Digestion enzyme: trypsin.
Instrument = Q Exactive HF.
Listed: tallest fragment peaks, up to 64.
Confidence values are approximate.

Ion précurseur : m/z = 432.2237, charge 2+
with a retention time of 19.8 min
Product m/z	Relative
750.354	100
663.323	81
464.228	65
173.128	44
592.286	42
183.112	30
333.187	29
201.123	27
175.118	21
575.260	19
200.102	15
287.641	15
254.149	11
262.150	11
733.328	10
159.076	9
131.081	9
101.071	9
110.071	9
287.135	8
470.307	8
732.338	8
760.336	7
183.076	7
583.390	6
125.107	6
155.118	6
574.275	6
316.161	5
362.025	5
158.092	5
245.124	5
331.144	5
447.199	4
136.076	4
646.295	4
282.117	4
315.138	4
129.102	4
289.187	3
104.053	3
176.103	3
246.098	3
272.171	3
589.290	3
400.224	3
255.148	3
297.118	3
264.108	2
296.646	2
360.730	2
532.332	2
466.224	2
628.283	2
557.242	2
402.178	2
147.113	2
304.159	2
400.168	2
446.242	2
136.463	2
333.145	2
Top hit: LSAQMASR
Probability: 0.99
Runners-up: -
Molecular formula: C34H62N12O12S; Theoretical neutral mass: 862.4331 Da; Mass error: -0.3 ppm; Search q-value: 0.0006; Order not fixed by the main ion series: none
Interpreted peaks: 101.071 = immonium Q, 104.053 = immonium M, 131.081 = int(SA-CO), 158.092 = y1-NH3+, 159.076 = int(SA), 173.128 = a2+, 175.118 = y1+, 183.112 = b2-H2O+, 200.102 = int(AQ), 201.123 = b2+, 245.124 = y2-NH3+, 254.149 = b3-H2O+, 262.150 = y2+, 287.135 = int(SAQ), 287.641 = y5-H2O++, 296.646 = y5++, 316.161 = y3-NH3+, 331.144 = int(AQM), 333.187 = y3+, 402.178 = int(AQMA), 447.199 = y4-NH3+, 464.228 = y4+, 574.275 = y5-H2O+, 575.260 = y5-NH3+, 592.286 = y5+, 646.295 = y6-NH3+, 663.323 = y6+, 732.338 = y7-H2O+, 733.328 = y7-NH3+, 750.354 = y7+